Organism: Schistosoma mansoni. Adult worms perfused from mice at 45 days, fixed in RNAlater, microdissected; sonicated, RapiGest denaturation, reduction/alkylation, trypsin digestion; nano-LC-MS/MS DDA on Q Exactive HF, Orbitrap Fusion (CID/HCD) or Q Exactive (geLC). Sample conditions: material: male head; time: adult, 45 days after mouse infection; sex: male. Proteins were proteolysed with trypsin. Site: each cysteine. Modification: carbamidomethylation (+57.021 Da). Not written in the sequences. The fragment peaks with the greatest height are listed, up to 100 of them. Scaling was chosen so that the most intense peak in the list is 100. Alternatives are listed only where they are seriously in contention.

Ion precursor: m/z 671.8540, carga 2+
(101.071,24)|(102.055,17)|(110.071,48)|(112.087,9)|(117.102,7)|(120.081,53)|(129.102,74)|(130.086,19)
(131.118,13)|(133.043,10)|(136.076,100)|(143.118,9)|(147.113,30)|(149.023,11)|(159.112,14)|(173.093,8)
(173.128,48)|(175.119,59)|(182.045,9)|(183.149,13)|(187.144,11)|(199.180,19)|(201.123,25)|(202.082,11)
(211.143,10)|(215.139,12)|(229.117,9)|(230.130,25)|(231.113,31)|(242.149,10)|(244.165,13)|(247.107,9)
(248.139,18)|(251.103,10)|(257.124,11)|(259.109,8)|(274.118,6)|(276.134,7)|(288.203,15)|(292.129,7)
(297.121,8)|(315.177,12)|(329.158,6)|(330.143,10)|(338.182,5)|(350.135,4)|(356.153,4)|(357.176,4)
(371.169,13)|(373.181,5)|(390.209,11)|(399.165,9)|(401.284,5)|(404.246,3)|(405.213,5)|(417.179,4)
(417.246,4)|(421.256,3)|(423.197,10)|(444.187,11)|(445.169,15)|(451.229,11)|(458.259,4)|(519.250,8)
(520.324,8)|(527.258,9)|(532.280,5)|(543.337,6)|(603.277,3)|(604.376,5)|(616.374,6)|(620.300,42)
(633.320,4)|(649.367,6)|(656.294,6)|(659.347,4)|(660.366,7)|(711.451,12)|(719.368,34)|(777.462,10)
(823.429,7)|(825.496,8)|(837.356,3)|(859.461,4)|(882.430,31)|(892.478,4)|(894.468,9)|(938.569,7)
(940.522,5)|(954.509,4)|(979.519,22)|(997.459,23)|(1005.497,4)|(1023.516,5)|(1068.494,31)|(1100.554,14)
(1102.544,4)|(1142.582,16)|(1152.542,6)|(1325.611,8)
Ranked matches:
- SLYSDKEVFVR (prob. 99%)
Chemical formula: C61H95N15O19; Precursor error: +0.4 ppm; Matched intensity: 27%; Cleavages seen: 7 of 10
Identified fragments:
102.055 immonium E
112.087 immonium R-NH3
120.081 immonium F
136.076 immonium Y
173.128 a(2)
175.119 y(1)
201.123 b(2)
421.256 y(3)
520.324 y(4)
649.367 y(5)
777.462 y(6)
979.519 y(8)
1142.582 y(9)